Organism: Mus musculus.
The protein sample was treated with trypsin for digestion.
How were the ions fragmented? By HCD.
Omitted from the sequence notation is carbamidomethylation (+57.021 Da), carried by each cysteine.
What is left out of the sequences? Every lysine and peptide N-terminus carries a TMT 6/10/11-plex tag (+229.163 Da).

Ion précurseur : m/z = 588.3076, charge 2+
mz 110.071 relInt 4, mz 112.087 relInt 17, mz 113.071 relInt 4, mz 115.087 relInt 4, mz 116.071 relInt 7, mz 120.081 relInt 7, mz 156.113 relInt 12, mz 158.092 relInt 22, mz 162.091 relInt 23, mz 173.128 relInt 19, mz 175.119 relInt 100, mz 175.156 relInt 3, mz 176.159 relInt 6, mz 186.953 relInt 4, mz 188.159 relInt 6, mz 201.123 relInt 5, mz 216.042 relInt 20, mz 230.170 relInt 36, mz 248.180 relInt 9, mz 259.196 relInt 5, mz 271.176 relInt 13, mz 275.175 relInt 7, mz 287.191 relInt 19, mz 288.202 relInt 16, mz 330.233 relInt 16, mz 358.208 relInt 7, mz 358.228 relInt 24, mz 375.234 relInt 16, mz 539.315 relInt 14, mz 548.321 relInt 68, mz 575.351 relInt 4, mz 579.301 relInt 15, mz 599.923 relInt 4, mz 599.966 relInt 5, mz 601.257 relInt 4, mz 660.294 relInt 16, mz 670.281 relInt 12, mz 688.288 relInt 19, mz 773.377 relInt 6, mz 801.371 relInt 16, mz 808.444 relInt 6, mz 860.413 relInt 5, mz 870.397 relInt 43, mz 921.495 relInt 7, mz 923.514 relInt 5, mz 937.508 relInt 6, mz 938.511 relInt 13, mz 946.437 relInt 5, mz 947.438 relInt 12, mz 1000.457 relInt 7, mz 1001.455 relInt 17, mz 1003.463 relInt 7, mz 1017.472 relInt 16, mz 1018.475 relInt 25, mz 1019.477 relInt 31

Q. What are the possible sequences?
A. GAY[Phospho]SLSIR
ID confidence: 99%
Could also be: none found

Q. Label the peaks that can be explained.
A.
112.087,imm R-NH3
158.092,y1-NH3
173.128,int SL-CO
175.119,y1
201.123,int SL
216.042,imm Y(ph)
230.170,tag ion
259.196,a1
271.176,y2-NH3
287.191,b1
288.202,y2
330.233,a2
358.208,y3-NH3
358.228,b2
375.234,y3
539.315,p-H3PO4²⁺
575.351,y5
579.301,p-H2O²⁺
601.257,b3
660.294,a4
670.281,b4-H2O
688.288,b4
773.377,a5
801.371,b5
870.397,b6-H2O

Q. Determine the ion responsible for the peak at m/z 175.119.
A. The peak at m/z 175.119 is the ion y1, which here means the last residue (R), charge 1+.

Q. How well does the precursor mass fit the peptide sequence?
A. Compared with the calculated m/z (588.3048), the error amounts to +4.8 ppm.

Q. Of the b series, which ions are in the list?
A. b1, b2, b3, b4 and b5.

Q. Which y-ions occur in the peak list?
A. y1, y2, y3 and y5.